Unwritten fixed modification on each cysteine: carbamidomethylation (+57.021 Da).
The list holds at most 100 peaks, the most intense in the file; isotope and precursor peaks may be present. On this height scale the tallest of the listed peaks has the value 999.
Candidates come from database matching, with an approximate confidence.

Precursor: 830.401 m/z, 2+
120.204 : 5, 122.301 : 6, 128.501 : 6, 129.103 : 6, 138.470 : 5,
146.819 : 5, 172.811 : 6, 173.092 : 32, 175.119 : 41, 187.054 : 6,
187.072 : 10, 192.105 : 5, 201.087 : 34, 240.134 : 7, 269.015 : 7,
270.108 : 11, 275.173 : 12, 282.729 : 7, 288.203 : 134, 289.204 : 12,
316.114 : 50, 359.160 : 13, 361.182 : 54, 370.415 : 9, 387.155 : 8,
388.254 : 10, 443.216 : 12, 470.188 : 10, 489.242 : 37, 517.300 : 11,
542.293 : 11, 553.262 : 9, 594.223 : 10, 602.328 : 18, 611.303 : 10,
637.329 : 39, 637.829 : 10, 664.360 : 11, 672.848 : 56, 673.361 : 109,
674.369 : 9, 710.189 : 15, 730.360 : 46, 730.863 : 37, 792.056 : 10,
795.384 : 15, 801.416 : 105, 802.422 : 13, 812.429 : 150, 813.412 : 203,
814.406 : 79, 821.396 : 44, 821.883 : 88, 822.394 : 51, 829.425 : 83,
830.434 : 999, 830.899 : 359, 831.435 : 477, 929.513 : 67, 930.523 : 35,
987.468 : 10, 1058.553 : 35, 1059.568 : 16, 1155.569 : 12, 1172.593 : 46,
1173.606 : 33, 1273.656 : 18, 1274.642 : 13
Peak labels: 173.092 [a2]; 175.119 [y1]; 187.072 [int(DA)]; 201.087 [b2]; 316.114 [b3]; 361.182 [y3]; 387.155 [b4]; 470.188 [b5-18]; 489.242 [y4]; 602.328 [y5]; 637.329 [y11^2+]; 637.829 [y11^2+ 13C]; 672.848 [y12^2+]; 673.361 [y6]; 674.369 [y6 13C]; 730.360 [y13^2+]; 730.863 [y13^2+ 13C]; 801.416 [y7]; 802.422 [y7 13C]; 821.396 [p-18^2+]; 821.883 [p-17^2+]; 929.513 [y8]; 930.523 [y8 13C]; 1058.553 [y9]; 1155.569 [y10-17]; 1172.593 [y10]; 1173.606 [y10 13C]; 1273.656 [y11]
Top candidate: AEDATNEKQALQGER [very strong]
Modified residues: none | Chemical formula: C66H110N22O28 | Cleavages seen: 12 of 14 | Protein: Neurofilament light polypeptide (NEFL, P07196) | Organism: Homo sapiens

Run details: Biological source: Homo sapiens. Precursor fragmentation: HCD.